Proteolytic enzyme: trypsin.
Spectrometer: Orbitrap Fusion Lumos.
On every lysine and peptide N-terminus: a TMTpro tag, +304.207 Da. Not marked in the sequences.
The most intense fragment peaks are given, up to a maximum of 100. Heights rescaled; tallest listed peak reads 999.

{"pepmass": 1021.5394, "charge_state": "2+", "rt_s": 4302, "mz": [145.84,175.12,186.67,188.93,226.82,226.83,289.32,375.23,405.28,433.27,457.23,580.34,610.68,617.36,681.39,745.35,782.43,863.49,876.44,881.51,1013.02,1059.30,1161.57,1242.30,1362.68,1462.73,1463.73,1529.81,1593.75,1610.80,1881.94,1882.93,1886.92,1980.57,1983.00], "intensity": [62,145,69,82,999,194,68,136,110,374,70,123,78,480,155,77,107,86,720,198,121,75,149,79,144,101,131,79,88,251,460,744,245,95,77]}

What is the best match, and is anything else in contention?
QFTTVVADSGDIESIR [secure, 99%]

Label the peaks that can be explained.
175.12: y(1); 375.23: y(3); 617.36: y(5); 876.44: y(8); 1161.57: y(11); 1462.73: y(14); 433.27: b(1); 580.34: b(2); 681.39: b(3); 782.43: b(4); 881.51: b(5); 863.49: b(5)-H2O; 405.28: a(1); 1013.02: parent-NH3^2+; 1463.73: y(14) 13C

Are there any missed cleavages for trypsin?
No.

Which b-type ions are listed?
b1, b2, b3, b4 and b5.